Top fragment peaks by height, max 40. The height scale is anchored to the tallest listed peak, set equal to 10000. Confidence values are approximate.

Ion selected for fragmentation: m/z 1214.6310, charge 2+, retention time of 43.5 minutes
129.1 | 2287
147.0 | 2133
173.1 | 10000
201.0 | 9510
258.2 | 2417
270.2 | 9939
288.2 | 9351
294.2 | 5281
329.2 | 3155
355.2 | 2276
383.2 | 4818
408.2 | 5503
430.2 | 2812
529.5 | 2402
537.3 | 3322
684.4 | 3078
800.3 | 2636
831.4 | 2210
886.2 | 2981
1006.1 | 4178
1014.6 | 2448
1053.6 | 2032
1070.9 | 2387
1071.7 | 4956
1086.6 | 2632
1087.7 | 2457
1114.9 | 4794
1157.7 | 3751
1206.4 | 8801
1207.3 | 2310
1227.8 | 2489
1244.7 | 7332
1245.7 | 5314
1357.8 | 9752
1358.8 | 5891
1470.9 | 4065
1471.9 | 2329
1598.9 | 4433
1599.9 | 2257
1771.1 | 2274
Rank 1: SLSLQEGDQLLSARVFFENFK (prob. 0.99)
Modifications: none; Theoretical neutral mass: 2427.2434 Da; Precursor mass error: +1.7 ppm; Cleavages seen: 17 of 20; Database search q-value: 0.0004; Source protein: Periaxin (Prx, O55103); Protein's organism: Mus musculus; Measured neutral mass: 2427.247 Da
Peak labels:
- 173.1: a2
- 270.2: b3-H2O
- 1357.8: y11
- 201.0: b2
- 288.2: b3
- 1244.7: y10
- 1358.8: y11 iso1
- 408.2: y3
- 1245.7: y10 iso1
- 294.2: y2
- 383.2: b4-H2O
- 1114.9: y19(2+)
- 1598.9: y13
- 1470.9: y12
- 1157.7: y9
- 537.3: y4
- 684.4: y5
- 886.2: y15(2+)
- 800.3: y13(2+)
- 1086.6: y8
- 1014.6: y17(2+)
- 529.5: b5
- 1471.9: y12 iso1
- 129.1: y1-H2O
- 1771.1: y15
- 1599.9: y13 iso1
- 831.4: y6
- 147.0: y1
- 1053.6: b10-H2O

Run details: Taxonomy: Mus musculus. Sample details: strain: C57BL/6J; material: sciatic nerve myelin fraction (pooled nerves); extract: myelin isolated by sucrose gradient ultracentrifugation. enzyme=trypsin. The instrument in this experiment was Orbitrap Fusion Lumos; ions were fragmented by HCD. The fragment scans are low resolution (about ±0.5 m/z).